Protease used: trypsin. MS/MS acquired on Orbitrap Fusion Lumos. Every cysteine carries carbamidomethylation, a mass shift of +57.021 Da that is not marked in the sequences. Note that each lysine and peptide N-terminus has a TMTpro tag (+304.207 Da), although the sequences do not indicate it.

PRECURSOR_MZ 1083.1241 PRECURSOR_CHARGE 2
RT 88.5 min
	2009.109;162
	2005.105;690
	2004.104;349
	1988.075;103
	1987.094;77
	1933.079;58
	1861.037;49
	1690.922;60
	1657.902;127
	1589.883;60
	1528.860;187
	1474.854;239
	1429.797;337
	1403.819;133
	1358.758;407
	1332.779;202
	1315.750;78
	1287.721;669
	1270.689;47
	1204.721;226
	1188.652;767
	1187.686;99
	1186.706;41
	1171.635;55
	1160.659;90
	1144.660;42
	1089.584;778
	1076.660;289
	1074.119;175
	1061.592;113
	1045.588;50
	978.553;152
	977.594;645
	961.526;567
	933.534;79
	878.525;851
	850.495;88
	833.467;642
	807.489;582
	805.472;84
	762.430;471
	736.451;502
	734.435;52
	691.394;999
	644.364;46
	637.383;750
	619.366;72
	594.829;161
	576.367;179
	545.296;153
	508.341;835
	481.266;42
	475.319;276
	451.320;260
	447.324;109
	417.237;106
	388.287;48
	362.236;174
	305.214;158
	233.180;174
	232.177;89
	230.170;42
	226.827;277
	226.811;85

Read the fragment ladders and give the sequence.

With m/z 1083.1241 and charge 2+, the precursor has a neutral mass of 2164.234 Da.

Start at 19.018 (water plus a proton) and follow the y series from the C-terminus:
y1 451.320: +432.302 = K(+304.21)
y2 508.341: +57.021 = G
y3 637.383: +129.042 = E
y4 736.451: +99.068 = V
y5 807.489: +71.038 = A
y6 878.525: +71.036 = A
y7 977.594: +99.069 = V
y8 1076.660: +99.066 = V
y9 1204.721: +128.061 = Q
y10 1332.779: +128.058 = Q
y11 1403.819: +71.040 = A
y12 1474.854: +71.035 = A
y13 1589.883: +115.029 = D
y14 1690.922: +101.039 = T
Taking the last y ion from MH+ leaves 474.32 = a gap consistent with A + V, or G + L/I, after taking off the terminal +304.21

From the N-terminus, the b series, with one proton (1.007) as its origin:
b1 362.236: +361.229 = G with the terminal +304.21
b2 475.319: +113.083 = L/I
b3 576.367: +101.048 = T
b4 691.394: +115.027 = D
b5 762.430: +71.036 = A
b6 833.467: +71.037 = A
b7 961.526: +128.059 = Q
b8 1089.584: +128.058 = Q
b9 1188.652: +99.068 = V
b10 1287.721: +99.069 = V
b11 1358.758: +71.037 = A
b12 1429.797: +71.039 = A
b13 1528.860: +99.063 = V
b14 1657.902: +129.042 = E
Delta mass, final b ion to full peptide (MH+ minus water): 489.33 = a gap consistent with G + K(+304.21)

The matched peptide reads GLTDAAQQVVAAVEGK and has a calculated mass of 2164.235 Da. The masses do not tell L from I, so that choice is not read from the ladders.

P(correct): 0.99
Annotated peaks: 305.214 is tag ion, 362.236 is b1, 447.324 is a2, 451.320 is y1, 475.319 is b2, 508.341 is y2, 576.367 is b3, 619.366 is y3-H2O, 637.383 is y3, 691.394 is b4, 734.435 is a5, 736.451 is y4, 762.430 is b5, 805.472 is a6, 807.489 is y5, 833.467 is b6, 878.525 is y6, 933.534 is a7, 961.526 is b7, 977.594 is y7, 1061.592 is a8, 1074.119 is precursor-H2O²⁺, 1076.660 is y8, 1089.584 is b8, 1160.659 is a9, 1171.635 is b9-NH3, 1186.706 is y9-H2O, 1187.686 is y9-NH3, 1188.652 is b9, 1204.721 is y9, 1270.689 is b10-NH3, 1287.721 is b10, 1315.750 is y10-NH3, 1332.779 is y10, 1358.758 is b11, 1403.819 is y11, 1429.797 is b12, 1474.854 is y12, 1528.860 is b13, 1589.883 is y13, 1657.902 is b14, 1690.922 is y14